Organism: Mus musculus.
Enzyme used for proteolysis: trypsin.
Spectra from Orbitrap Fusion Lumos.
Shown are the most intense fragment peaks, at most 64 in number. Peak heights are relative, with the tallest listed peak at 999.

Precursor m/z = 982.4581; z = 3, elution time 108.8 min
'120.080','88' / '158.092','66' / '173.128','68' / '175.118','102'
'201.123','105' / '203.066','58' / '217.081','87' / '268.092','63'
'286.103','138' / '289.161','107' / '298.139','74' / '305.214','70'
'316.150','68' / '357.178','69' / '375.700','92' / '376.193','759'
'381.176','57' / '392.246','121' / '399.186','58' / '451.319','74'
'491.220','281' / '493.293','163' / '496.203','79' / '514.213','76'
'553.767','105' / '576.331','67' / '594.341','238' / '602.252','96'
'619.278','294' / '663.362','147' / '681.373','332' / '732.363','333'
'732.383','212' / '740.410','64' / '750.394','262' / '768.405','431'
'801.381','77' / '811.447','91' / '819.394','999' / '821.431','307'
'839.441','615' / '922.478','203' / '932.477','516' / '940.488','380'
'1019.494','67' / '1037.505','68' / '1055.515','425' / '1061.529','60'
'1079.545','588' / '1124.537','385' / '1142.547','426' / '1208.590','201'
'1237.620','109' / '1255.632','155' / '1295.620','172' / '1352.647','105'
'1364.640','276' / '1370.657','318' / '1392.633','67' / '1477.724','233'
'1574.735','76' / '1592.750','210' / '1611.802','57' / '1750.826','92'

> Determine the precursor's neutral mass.
Result 2944.352 Da; calc: (m/z − 1.00728) × 3.

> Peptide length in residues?
Residue count: 25.

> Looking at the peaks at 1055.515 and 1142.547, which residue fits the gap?
The gap amounts to 87.032; the matching residue is serine (S) at residue mass 87.032.

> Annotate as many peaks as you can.
immonium F (120.080) | y1-17 (158.092) | int SL-28 (173.128) | y1 (175.118) | int SL (201.123) | int DS (203.066) | int TD (217.081) | y3 (289.161) | int DSL-18 (298.139) | whole tag (305.214) | int DSL (316.150) | int LQD (357.178) | y4 (376.193) | b1 (392.246) | y5 (491.220) | b2 (493.293) | b3-18 (576.331) | b3 (594.341) | y6-17 (602.252) | y6 (619.278) | b4-18 (663.362) | b4 (681.373) | y7 (732.363) | a5 (740.410) | b5-18 (750.394) | b5 (768.405) | y8-18 (801.381) | a6 (811.447) | y8 (819.394) | b6-18 (821.431) | b6 (839.441) | b7-18 (922.478) | y9 (932.477) | b7 (940.488) | b8-18 (1037.505) | b8 (1055.515) | y10-18 (1061.529) | y10 (1079.545) | b9-18 (1124.537) | b9 (1142.547) | y11 (1208.590) | b10-18 (1237.620) | b10 (1255.632) | y12 (1295.620) | b11-18 (1352.647) | y13-98 (1364.640) | b11 (1370.657) | y14-98 (1477.724) | y15-98 (1592.750)

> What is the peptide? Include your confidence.
* [TMTpro]-STTSSATDSLDLS[Phospho]SEFLSLQDSGGR, probability 0.95

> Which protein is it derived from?
ATPase family AAA domain-containing protein 2 (Atad2, G3X963), residues 14 to 38.

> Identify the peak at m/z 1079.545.
The ion y10 gives the peak at m/z 1079.545; it corresponds to the last 10 residues (FLSLQDSGGR), charge 1+.